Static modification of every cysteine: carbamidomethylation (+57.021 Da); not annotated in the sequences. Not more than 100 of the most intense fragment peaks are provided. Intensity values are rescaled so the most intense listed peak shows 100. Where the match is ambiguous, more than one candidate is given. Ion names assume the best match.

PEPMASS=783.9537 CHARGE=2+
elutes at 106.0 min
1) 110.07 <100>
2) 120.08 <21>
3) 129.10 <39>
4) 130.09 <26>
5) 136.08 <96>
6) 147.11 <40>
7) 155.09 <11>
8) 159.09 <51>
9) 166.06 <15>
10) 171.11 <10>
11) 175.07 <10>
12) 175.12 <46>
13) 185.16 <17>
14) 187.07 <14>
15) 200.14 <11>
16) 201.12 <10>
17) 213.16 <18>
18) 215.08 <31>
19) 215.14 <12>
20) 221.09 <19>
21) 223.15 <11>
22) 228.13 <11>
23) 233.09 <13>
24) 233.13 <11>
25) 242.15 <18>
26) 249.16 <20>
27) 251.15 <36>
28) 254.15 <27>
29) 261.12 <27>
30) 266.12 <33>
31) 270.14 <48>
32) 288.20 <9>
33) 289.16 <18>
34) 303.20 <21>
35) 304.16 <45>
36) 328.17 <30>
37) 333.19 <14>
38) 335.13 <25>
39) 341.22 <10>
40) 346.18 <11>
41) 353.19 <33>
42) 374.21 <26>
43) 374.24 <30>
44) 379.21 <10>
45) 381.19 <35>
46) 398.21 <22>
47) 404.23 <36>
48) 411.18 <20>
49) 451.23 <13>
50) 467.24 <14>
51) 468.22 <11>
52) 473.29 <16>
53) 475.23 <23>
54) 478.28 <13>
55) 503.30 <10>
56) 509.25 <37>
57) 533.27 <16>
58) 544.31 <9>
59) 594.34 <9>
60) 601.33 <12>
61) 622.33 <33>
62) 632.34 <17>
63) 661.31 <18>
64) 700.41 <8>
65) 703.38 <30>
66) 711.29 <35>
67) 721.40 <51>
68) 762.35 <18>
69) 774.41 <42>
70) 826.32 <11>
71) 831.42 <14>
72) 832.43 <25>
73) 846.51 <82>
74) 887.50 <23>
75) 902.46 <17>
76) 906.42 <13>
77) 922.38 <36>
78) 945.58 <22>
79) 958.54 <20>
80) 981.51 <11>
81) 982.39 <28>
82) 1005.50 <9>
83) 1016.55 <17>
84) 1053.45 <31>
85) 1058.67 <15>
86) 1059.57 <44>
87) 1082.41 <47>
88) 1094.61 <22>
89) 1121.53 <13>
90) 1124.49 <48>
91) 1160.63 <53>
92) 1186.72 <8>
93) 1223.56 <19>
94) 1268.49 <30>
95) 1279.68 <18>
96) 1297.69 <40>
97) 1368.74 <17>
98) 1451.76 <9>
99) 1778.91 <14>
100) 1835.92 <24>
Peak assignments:
147.11	y1
303.20	y3
374.24	y4
846.51	y8
945.58	y9
473.29	y9 2+
1058.67	y10
1186.72	y11
381.19	b4
509.25	b5
622.33	b6
721.40	b7
981.51	b9
1094.61	b10
129.10	y1-H2O
130.09	y1-NH3
353.19	a4
594.34	a6
228.13	internal VAG
341.22	internal QLV
374.21	internal PYL
379.21	internal HQL
478.28	internal VHQL
544.31	internal PYLVA
601.33	internal PYLVAG
110.07	Imm-H
136.08	Imm-Y
Best match: GSVHQLVPYLVAGVK
Probability correct: 99%
Molecular formula: C73H119N19O19; Share of listed intensity explained: 33%; Cleavages seen: 9 of 14; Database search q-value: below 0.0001; Source protein: Inosine-5'-monophosphate dehydrogenase (G4V9I5); Position in protein: 446-460

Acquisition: In terms of species, the sample is from Schistosoma mansoni. Experimental condition: material: male head; time: adult, 45 days after mouse infection; sex: male. The proteins underwent trypsin digestion.